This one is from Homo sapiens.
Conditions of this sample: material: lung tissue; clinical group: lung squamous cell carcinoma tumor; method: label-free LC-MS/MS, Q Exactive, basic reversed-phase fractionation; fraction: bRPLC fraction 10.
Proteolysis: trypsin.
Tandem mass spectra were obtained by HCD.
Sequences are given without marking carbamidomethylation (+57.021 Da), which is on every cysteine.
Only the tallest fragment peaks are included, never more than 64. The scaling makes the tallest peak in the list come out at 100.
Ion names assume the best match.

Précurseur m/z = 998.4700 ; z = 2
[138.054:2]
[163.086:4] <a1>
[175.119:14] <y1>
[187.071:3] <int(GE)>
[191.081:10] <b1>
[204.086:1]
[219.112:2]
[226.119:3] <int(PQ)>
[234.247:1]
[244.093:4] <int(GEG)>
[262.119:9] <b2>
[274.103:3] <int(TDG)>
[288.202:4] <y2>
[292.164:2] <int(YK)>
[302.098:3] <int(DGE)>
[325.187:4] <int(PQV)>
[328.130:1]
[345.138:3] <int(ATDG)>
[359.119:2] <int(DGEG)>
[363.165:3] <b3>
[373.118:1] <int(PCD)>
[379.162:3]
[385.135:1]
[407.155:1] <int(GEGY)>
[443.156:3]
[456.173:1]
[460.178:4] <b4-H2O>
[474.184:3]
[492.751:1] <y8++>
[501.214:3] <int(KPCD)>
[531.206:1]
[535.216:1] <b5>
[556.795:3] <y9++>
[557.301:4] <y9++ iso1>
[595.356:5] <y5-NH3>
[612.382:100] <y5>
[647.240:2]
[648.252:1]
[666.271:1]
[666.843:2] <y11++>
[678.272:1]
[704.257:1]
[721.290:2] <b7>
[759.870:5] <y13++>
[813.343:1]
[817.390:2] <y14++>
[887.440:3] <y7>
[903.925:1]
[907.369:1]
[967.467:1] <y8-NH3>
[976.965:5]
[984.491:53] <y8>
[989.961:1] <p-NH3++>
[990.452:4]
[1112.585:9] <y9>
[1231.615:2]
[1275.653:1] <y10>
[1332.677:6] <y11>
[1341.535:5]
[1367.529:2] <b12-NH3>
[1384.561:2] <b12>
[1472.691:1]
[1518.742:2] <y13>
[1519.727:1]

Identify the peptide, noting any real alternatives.
[Carbamyl]-FATDGEGYKPCDPQVIR [confident]

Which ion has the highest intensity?
The signal at m/z 612.382 corresponds to y5, namely the last 5 residues (PQVIR), charge 1+.

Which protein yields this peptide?
Spectrin beta chain, non-erythrocytic 1 (SPTBN1, Q01082), residues 594 to 610.